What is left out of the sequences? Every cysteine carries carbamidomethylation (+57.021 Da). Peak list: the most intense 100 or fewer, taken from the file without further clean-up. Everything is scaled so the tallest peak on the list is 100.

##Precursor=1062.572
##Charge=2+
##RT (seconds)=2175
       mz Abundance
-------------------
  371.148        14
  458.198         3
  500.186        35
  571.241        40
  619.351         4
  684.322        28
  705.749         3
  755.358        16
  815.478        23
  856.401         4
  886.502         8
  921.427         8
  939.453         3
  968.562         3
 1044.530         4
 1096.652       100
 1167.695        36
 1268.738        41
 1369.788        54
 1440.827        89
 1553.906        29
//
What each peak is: y5 = 619.351; y7 +PV = 815.478; y8 +A = 886.502; y10 +PL = 1096.652; y11 +A = 1167.695; y12 +T = 1268.738; y13 +T = 1369.788; y14 +A = 1440.827; y15 +L = 1553.906; b6 = 571.241; b7 +L = 684.322; b8 +A = 755.358; b9 +T = 856.401; b10-H2O = 939.453
Proposed peptides:
1. [+42.0106]-AGEAEALATTAPLAPVTSQRK, probable, 90%
Molecular formula: C91H154N26O32; Explained intensity: 87%; Cleavages seen: 9 of 20; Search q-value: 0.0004; Source protein: Probable peroxygenase 3 (PXG3, O22788)

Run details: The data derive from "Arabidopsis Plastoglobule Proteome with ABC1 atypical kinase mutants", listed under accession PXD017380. The biological source of the sample is Arabidopsis thaliana. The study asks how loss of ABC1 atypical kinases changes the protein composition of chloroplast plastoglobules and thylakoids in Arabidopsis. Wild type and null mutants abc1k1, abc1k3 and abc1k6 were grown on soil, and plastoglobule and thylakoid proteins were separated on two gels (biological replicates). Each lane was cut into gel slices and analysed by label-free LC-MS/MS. The sample: strain: Col-0; time: 2.5 weeks growth; medium: soil, 16 hour photoperiod. The peptides come from proteins digested with trypsin. MS/MS acquired on Q Exactive.